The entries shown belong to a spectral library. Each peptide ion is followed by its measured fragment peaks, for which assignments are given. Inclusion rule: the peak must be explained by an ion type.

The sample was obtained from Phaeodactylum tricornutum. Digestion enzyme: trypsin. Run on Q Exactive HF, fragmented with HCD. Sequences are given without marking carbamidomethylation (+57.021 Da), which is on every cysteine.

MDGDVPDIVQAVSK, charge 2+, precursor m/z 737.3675
	'104.053': 50 immonium M
	'129.103': 31 y1-H2O+
	'147.113': 24 y1+
	'173.056': 15 internal-DG
	'187.108': 14 internal-VS
	'213.087': 36 internal-PD
	'219.080': 24 a2+
	'228.135': 15 internal-VQ
	'234.146': 29 y2+
	'247.074': 58 b2+
	'288.083': 91 internal-DGD
	'299.171': 29 internal-VQA
	'304.096': 21 b3+
	'326.172': 48 internal-PDI
	'387.152': 23 internal-DGDV
	'401.111': 23 b4-H2O+
	'404.254': 27 y4+
	'419.123': 100 b4+
	'425.240': 35 internal-VPDI
	'515.283': 14 y5-NH3+
	'532.311': 28 y5+
	'624.336': 58 internal-PDIVQA
	'631.382': 18 y6+
	'744.458': 23 y7+
	'956.540': 100 y9+
Match confidence: firm, 99%